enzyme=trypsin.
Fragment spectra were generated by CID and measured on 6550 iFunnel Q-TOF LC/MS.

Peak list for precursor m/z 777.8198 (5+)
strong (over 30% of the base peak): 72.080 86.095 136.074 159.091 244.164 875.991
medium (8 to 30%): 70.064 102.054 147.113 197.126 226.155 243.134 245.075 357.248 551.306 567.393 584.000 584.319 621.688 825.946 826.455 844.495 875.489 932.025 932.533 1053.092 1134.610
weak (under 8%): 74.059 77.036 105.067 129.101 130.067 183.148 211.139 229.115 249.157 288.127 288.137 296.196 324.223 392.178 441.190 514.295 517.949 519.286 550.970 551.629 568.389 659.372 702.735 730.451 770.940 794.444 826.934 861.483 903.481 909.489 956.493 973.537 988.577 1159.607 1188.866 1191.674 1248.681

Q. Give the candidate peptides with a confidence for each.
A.
- VPVLVHHDKPLAESQVILEYIDETWENYPILPK (confidence 0.99)

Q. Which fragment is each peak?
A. y1 (147.11); y1++ (74.06); y2 (244.16); y3 (357.25); y5 (567.39); y6 (730.45); y7 (844.50); y8 (973.54); y9 (1159.61); b2 (197.13); b3 (296.20); b15++ (825.95); b15+++ (550.97); b16++ (875.49); b16+++ (584.00); b17++ (932.03); b17+++ (621.69); b18++ (988.58); b18+++ (659.37); b19++ (1053.09); b20++ (1134.61); b21+++ (794.44); b22++ (1248.68); b24+++ (909.49); y1-H2O (129.10); y2-H2O (226.16); y8-NH3 (956.49); internal LE (243.13); internal DE (245.08); internal TW (288.14); imm. P (70.06); imm. V (72.08); imm. L/I (86.10); imm. E (102.05); imm. Y (136.07); imm. W (159.09); b15++ M+1 (826.46); b17++ M+1 (932.53)